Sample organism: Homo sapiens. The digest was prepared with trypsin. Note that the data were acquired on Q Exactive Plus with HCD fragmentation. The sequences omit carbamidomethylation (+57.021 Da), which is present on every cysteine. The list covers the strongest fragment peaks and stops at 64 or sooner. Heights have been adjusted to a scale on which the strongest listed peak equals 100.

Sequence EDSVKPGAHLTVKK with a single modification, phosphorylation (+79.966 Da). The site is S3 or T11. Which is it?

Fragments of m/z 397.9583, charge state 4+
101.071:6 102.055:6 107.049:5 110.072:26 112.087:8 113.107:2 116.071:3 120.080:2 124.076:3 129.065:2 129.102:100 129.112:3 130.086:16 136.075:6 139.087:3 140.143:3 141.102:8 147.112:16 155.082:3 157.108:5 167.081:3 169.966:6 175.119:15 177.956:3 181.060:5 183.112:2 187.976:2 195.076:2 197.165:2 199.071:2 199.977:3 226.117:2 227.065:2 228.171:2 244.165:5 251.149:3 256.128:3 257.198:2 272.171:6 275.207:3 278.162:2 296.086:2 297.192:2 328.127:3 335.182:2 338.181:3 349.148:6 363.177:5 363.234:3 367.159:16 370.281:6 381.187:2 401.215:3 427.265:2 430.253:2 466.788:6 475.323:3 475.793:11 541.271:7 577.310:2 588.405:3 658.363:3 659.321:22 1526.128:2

Modification at S3 explains y4 at 475.323, y9++ at 475.793 and y5 at 588.405; modification at T11 does not. Assigned site S3: EDS(ph)VKPGAHLTVKK.

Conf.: 99%
Interpreted peaks: a1 at 102.06, imm H at 110.07, y1-H2O at 129.10, y1-NH3 at 130.09, y1 at 147.11, int. PGA at 226.12, b2-H2O at 227.07, y2-H2O at 257.20, y2 at 275.21, int. PGAH at 363.18, y6++ at 363.23, y8++ at 427.27, y9-H2O++ at 466.79, y4 at 475.32, y9++ at 475.79, int. PGAHLT at 577.31, y5 at 588.41